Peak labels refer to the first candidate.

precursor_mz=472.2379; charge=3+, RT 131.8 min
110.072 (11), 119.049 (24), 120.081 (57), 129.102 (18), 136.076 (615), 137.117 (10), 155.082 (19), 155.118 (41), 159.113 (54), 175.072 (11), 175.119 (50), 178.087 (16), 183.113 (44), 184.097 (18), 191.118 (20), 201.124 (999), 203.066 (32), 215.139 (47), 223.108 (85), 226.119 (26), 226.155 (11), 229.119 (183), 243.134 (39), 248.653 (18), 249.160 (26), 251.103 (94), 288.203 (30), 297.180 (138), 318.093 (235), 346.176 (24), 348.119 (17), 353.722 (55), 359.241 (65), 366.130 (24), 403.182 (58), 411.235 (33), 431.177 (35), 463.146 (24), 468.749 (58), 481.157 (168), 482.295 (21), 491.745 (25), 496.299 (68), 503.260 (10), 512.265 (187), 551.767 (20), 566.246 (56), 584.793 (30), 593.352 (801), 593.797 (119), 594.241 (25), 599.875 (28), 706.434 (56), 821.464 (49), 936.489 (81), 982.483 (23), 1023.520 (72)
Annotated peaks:
  175.119 y1
  288.203 y2
  359.241 y3
  496.299 y4
  248.653 y4++
  593.352 y5
  297.180 y5++
  706.434 y6
  353.722 y6++
  821.464 y7
  411.235 y7++
  936.489 y8
  468.749 y8++
  1023.520 y9
  512.265 y9++
  593.797 y10++
  229.119 b2
  594.241 b5
  503.260 y9-H2O++
  584.793 y10-H2O++
  201.124 a2
  566.246 a5
  175.072 internal SD-CO
  203.066 internal SD
  223.108 internal YS-CO
  251.103 internal YS
  318.093 internal SDD
  348.119 internal YSD-H2O
  366.130 internal YSD
  431.177 internal SDDI
  481.157 internal YSDD
  110.072 imm H
  136.076 imm Y
Putative IDs:
1) N[+0.9840]LYSDDIPHALR, 99%
Molecular formula: C62H95N17O21
Monoisotopic mass: 1413.6888 Da
Intensity explained: 87%
Cleavages seen: 10 of 11
From protein: Eukaryotic translation initiation factor 3 subunit E (EIF3E, P60228)
Protein positions: 60-71
Species: Homo sapiens
Order not shown by the fragments: N1-L2

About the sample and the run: The sample under study is from Homo sapiens. Conditions of this sample: material: cells; strain: 143B.TK- and its rho0 derivative (mixed); method: SILAC labelling, Q Exactive; silac mix: rho0 cells versus parental 143B.TK- cells. The sample was digested using trypsin. Peptides were fragmented with HCD.